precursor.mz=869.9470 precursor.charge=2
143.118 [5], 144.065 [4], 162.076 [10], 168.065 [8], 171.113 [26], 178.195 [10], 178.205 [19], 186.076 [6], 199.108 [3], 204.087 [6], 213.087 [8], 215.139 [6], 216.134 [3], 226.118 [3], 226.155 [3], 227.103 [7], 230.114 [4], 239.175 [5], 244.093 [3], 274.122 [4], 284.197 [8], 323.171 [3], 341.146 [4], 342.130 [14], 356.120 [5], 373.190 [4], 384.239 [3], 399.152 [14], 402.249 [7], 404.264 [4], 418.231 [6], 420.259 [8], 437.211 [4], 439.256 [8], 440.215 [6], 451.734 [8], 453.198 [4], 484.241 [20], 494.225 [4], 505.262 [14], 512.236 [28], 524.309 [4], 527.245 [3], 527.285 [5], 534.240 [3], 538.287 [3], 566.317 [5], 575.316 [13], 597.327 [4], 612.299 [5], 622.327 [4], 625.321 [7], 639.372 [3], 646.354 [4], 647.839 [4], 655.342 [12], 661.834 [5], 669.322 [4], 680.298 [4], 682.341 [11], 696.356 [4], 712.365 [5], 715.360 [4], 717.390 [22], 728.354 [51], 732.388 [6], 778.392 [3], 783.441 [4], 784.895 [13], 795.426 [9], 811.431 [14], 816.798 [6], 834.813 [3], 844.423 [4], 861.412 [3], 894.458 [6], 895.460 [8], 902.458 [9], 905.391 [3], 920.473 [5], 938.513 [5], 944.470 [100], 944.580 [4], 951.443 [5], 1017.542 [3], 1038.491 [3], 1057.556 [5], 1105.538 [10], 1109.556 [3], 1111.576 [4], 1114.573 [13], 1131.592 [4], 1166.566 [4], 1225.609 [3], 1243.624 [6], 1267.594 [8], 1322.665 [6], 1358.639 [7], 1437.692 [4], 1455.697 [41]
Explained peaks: 143.118 is a2+; 171.113 is b2+; 213.087 is internal-PD; 216.134 is internal-SK; 244.093 is internal-DQ; 284.197 is b3+; 341.146 is internal-PDQ; 342.130 is internal-PDE; 399.152 is internal-PDEG; 418.231 is y4+; 440.215 is internal-PDQV; 505.262 is y5+; 512.236 is internal-PDEGI; 527.245 is internal-PDQVS; 597.327 is a6+; 625.321 is b6+; 655.342 is internal-PDQVSK; 682.341 is b7+; 715.360 is y7-NH3+; 728.354 is y14++; 732.388 is y7+; 784.895 is y15++; 795.426 is b8+; 944.470 is y9+; 1057.556 is y10+; 1114.573 is y11+; 1225.609 is y12-H2O+; 1243.624 is y12+; 1358.639 is y13+; 1437.692 is y14-H2O+; 1455.697 is y14+
ID: VALPDEGIPDQVSKGVD [confident, 99%]
Modifications: none | Theoretical neutral mass: 1737.8785 Da | Mass error: +0.5 ppm | Bonds covered: 10 of 16 | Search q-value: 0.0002 | Neutral mass: 1737.879 Da | Order not shown by the fragments: V1-A2, P9-D10, Q11-V12, K14-D17

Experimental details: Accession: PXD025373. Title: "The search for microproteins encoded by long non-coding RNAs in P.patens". Material from Physcomitrium patens was analysed. No enzymatic digestion preceded the measurement of these peptides. Fragment spectra were generated by HCD and measured on Q Exactive HF.